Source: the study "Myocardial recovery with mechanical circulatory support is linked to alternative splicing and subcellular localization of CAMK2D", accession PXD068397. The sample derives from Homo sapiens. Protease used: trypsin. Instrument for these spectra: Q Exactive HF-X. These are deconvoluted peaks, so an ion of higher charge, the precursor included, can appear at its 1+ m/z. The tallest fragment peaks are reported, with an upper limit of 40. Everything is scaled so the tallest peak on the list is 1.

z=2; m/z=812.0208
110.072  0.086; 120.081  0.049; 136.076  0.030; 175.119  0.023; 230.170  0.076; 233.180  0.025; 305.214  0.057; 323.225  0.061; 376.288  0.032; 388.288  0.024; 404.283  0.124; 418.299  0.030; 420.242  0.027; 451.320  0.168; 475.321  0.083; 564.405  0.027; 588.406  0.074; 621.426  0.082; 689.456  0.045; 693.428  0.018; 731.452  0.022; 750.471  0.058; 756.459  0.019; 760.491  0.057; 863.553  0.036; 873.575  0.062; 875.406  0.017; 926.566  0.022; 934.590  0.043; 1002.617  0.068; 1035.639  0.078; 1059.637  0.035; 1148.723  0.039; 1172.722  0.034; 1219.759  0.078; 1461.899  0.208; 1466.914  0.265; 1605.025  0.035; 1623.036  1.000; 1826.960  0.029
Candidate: [+304.2071]-VAITALEGLK[+304.2071] - 99%
Modifications: a TMTpro tag on the N-terminus and a TMTpro tag on K10
Precursor error: +0.4 ppm
Bond coverage: 9 of 9
Protein's organism: Homo sapiens
Precursor neutral mass: 1622.027 Da
Cleavage: one end was not made by the enzyme
Stretches of unproven order: none
Fragment assignments:
cleaved tag 305.214
a1 376.288
b1 404.283
y1 451.320
b2 475.321
y2 564.405
b3 588.406
y3 621.426
b4 689.456
y4 750.471
b5 760.491
y5 863.553
b6 873.575
y6 934.590
b7 1002.617
y7 1035.639
b8 1059.637
y8 1148.723
b9 1172.722
y9 1219.759
precursor 1623.036